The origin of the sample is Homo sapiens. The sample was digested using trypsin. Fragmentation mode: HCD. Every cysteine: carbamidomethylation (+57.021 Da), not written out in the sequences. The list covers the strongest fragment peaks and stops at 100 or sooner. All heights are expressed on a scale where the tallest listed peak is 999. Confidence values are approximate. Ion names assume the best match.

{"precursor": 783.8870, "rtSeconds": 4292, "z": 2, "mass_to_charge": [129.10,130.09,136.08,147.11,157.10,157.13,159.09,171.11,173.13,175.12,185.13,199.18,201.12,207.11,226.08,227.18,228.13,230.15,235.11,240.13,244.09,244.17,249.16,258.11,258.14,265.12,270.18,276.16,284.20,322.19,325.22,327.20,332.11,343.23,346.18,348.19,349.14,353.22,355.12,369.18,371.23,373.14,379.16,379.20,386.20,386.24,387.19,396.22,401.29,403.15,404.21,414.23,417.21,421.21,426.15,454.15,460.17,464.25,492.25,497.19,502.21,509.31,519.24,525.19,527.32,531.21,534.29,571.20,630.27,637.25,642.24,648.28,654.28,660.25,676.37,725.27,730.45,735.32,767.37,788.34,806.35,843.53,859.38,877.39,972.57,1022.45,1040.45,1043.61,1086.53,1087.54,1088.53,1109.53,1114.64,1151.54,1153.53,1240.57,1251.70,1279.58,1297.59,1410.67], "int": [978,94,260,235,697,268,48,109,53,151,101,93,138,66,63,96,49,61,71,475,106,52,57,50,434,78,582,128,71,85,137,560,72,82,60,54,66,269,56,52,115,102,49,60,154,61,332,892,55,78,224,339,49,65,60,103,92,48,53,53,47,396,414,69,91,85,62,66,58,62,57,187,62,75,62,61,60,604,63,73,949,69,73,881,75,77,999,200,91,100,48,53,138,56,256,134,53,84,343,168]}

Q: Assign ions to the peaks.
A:
mz,ion
1040.45,y9
129.10,a1
806.35,y7
396.22,b4-18
877.39,y8
157.10,b1
735.32,y6
270.18,b2
327.20,b3
258.14,y2-18
519.24,y4
509.31,b5-18
1297.59,y12
414.23,b4
387.19,y3-17
136.08,immonium Y
1153.53,y10
147.11,y1
404.21,y3
648.28,y5
1410.67,y13
386.20,y3-18
201.12,internal SL
1240.57,y11
276.16,y2
371.23,internal LGSL
171.11,internal LG
244.09,internal DQ
373.14,internal EDQ
130.09,y1-17
460.17,internal SEDQ
527.32,b5
1279.58,y12-18
403.15,internal ASED
1022.45,y9-18
788.34,y7-18
859.38,y8-18
332.11,internal SED
235.11,internal YA
207.11,internal YA-28
421.21,internal GSLY
386.24,a4
630.27,y5-18
355.12,internal EDQ-18
348.19,internal LYA
173.13,internal SL-28
258.11,internal QE
502.21,y4-17

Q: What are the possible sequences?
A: {"(+43.01)-ILGSLYAASEDQEK": "confident"}

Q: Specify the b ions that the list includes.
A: b1, b2, b3, b4 and b5.

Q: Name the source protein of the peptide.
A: RNA polymerase-associated protein CTR9 homolog (CTR9, Q6PD62), residues 380 to 393.